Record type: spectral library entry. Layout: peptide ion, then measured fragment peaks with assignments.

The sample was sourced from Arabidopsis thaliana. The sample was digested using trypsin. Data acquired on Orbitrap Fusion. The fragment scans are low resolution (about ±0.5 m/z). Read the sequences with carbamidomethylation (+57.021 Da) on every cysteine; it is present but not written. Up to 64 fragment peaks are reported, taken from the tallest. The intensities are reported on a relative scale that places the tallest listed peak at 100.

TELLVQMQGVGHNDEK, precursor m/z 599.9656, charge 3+
129.2   15 (y1-H2O+), 140.2   11, 147.3   13 (y1+), 185.3   21, 187.3   10, 199.4   18, 203.2   70 (a2+), 227.3   22,
228.3   23, 231.2   100 (b2+), 258.3   13 (y2-H2O+), 276.3   22 (y2+), 326.4   10, 330.3   7, 341.3   12, 344.3   43 (b3+),
345.4   11, 391.3   6 (y3+), 428.4   9 (y8++), 429.4   6, 454.5   7, 457.4   10 (b4+), 483.6   8, 492.5   7,
557.7   16 (y10++), 582.5   11, 590.6   18, 591.4   12, 593.7   11, 612.8   13, 613.5   45, 622.1   34 (y11++),
671.5   64 (y12++), 699.4   29 (y6+), 700.4   11 (y6+ isotope), 727.9   26 (y13++), 728.5   32, 756.6   11, 784.6   61 (y14++), 785.5   21,
809.5   7, 839.6   8, 849.6   5, 855.5   30 (y8+), 856.5   16 (y8+ isotope), 869.6   5, 938.5   13, 949.6   8,
966.5   17 (y9-NH3+), 967.5   9 (y9-NH3+ isotope), 983.5   12 (y9+), 984.6   7 (y9+ isotope), 1066.6   4, 1097.6   3 (y10-NH3+), 1114.6   27 (y10+), 1115.5   13 (y10+ isotope),
1116.5   5, 1179.7   3, 1225.6   8 (y11-NH3+), 1226.6   5 (y11-NH3+ isotope), 1242.6   8 (y11+), 1243.6   5 (y11+ isotope), 1341.7   4 (y12+), 1342.7   3 (y12+ isotope)
P(correct): 99%

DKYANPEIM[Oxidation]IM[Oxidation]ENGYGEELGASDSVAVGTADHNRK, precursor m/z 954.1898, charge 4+
129.2   8 (y1-H2O+), 136.2   8 (Imm-Y), 147.1   8 (y1+), 204.2   9 (b3++), 227.2   5 (b2-NH3+), 244.1   10 (b2+), 261.2   5, 277.3   10,
390.3   5 (b3-NH3+), 407.2   6 (b3+), 460.4   5, 478.3   8 (b4+), 497.3   8, 499.6   6 (y9++), 504.4   8, 522.4   8,
531.4   7, 554.4   8 (y4+), 575.3   21 (b5-NH3+), 592.4   17 (b5+), 628.1   6 (y12++), 651.3   8 (y5-H2O+), 661.6   6, 678.6   6,
685.6   9 (y13++), 688.6   5, 729.1   16 (y14++), 746.6   14, 784.3   12, 791.0   11, 793.2   51 (y16++), 794.0   14,
820.6   21, 846.6   33, 849.7   37 (y17++), 860.6   17, 891.2   20, 893.2   25, 901.6   38 (b15++), 914.2   45 (y18++),
944.8   60, 945.7   60, 1007.2   100 (y20++), 1008.1   39, 1053.7   16, 1069.7   15, 1075.2   48 (y30+++), 1088.8   31 (y21++),
1113.6   12, 1117.3   38 (y22++), 1118.1   16, 1174.0   19 (y23++), 1174.8   14, 1191.6   15 (b10+), 1230.0   13 (y24-NH3++ or y24-H2O++), 1230.7   9,
1238.6   13 (y24++), 1239.3   19, 1253.7   6, 1283.7   6, 1312.3   17 (y25++), 1313.2   8, 1368.9   6 (y26++), 1369.8   6 (y13+)
P(correct): 99%

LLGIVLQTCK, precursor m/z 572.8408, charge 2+
120.4   17, 129.2   26 (y1-H2O+), 136.3   23, 143.3   23, 175.2   18, 199.3   90 (a2+), 200.3   13, 201.3   14,
202.2   20, 227.3   48 (b2+), 284.4   55 (b3+), 285.3   20, 355.4   11, 369.4   23 (a4+), 379.2   9, 383.3   14,
384.5   10, 397.5   9 (b4+), 408.3   16 (y3+), 430.7   15, 452.4   10, 459.5   11, 474.1   10, 485.4   14,
536.4   14 (y4+), 554.8   18, 564.2   29 (precursor-H2O++), 598.5   16, 630.5   8, 649.4   40 (y5+), 650.4   13 (y5+ isotope), 658.5   8,
685.5   10, 688.5   9, 700.5   9, 729.5   11, 736.5   11, 748.5   51 (y6+), 749.5   22 (y6+ isotope), 768.5   9,
825.5   9, 833.6   11, 860.6   21, 861.5   17 (y7+), 895.6   9, 896.5   12, 917.7   6, 918.6   100 (y8+),
919.5   50 (y8+ isotope), 920.5   6, 933.5   5, 956.6   5, 1030.7   4, 1031.7   12 (y9+), 1032.7   10, 1042.8   2,
1044.5   2, 1072.7   2, 1106.7   2, 1112.7   1, 1144.6   1, 1145.7   1
P(correct): 99%

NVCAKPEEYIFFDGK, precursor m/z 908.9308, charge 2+
129.0   46 (y1-H2O+), 133.1   18, 136.1   32 (Imm-Y), 185.2   30, 186.2   35 (a2+), 187.2   16, 204.2   50 (y2+), 210.2   19,
213.2   18, 214.1   29 (b2+), 232.1   27, 244.3   14, 301.2   17 (y3-H2O+), 319.3   19 (y3+), 354.2   17, 360.2   29,
373.3   17, 374.2   37 (b3+), 411.3   16, 429.3   15, 430.3   14, 445.3   20 (b4+ or y7++), 466.3   28 (y4+), 515.4   14,
546.3   14 (b9++), 613.4   29 (y5+), 614.4   14 (y5+ isotope), 665.3   15, 668.5   17, 695.1   14, 715.2   17, 726.6   22 (y6+),
744.8   22, 777.7   17, 795.6   19, 797.3   30, 803.0   47, 847.1   35, 857.6   32, 865.5   32,
890.6   27, 891.6   44, 900.2   90 (precursor-H2O++), 901.0   59, 905.3   19, 945.4   23, 1001.7   22, 1002.7   15,
1020.4   15, 1025.7   15, 1039.3   19, 1045.9   15, 1102.5   20, 1115.8   14, 1116.8   20, 1193.9   15,
1244.6   100 (y10+), 1245.7   88 (y10+ isotope), 1246.7   29, 1274.5   20, 1275.6   31, 1276.7   14, 1372.9   14, 1604.7   18
P(correct): 99%

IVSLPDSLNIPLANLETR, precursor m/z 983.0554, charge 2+
147.3   6, 173.2   6, 175.2   8 (y1+), 185.3   16 (a2+), 213.2   26 (b2+), 226.3   7, 243.3   6, 248.3   11,
276.3   7 (y2+), 282.3   37 (b3-H2O+), 300.3   34 (b3+), 347.3   11, 367.4   9, 385.4   9 (a4+), 395.3   19 (b4-H2O+), 396.3   8,
413.3   10 (b4+), 518.4   6 (y4+), 527.4   9, 581.4   6, 595.3   10, 603.6   7, 624.6   6, 632.4   7 (y5+),
640.4   16, 641.4   9, 694.5   6 (b7-H2O+), 723.4   6, 746.7   9, 768.6   8, 777.2   45 (y14++), 778.0   12,
806.5   9, 807.5   7, 808.5   6, 828.5   6, 833.8   10 (y15++), 840.6   8, 913.6   100 (y8+), 914.6   48 (y8+ isotope),
915.6   13, 948.6   19, 1026.7   12 (y9+), 1027.7   9 (y9+ isotope), 1052.7   9 (b10+), 1066.6   7, 1067.6   8, 1095.6   13,
1120.7   6, 1140.7   21 (y10+), 1141.7   16 (y10+ isotope), 1142.8   7, 1205.8   10, 1206.7   7, 1253.8   8 (y11+), 1254.9   7 (y11+ isotope),
1255.7   11, 1296.7   7, 1326.7   7, 1340.9   8 (y12+), 1366.8   7, 1552.9   52 (y14+), 1553.9   44 (y14+ isotope), 1554.9   16
P(correct): 99%